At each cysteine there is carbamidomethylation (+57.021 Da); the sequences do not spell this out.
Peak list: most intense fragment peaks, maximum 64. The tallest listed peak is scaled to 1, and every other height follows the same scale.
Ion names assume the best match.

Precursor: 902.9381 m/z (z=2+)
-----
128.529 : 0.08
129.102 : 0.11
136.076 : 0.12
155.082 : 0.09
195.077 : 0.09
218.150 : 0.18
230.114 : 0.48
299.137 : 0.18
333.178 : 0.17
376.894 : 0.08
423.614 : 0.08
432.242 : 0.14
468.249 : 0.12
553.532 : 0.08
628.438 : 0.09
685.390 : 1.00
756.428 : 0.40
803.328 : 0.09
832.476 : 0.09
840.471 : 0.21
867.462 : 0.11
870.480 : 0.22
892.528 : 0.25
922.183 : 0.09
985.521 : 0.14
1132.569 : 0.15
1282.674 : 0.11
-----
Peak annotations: 218.150 y2, 333.178 y3, 432.242 y4, 685.390 y7, 756.428 y8, 1132.569 y11, 230.114 b2, 129.102 y1-H2O, 867.462 y9-NH3, 1282.674 y13-CH4SO, 299.137 b3-H2O, 803.328 b8-NH3, 155.082 internal-PG, 468.249 internal-PGVVD
Leading candidate: TQSAADVM(+15.99)TQAPGVVDAK
Certainty: fairly confident
PTMs: oxidation on M8
Molecular formula: C74H125N21O29S
Error: -3.1 ppm
Matched intensity: 67%
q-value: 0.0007
Observed mass: 1803.862 Da

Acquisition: The digestion used trypsin. Instrument: Q Exactive; fragmentation: HCD.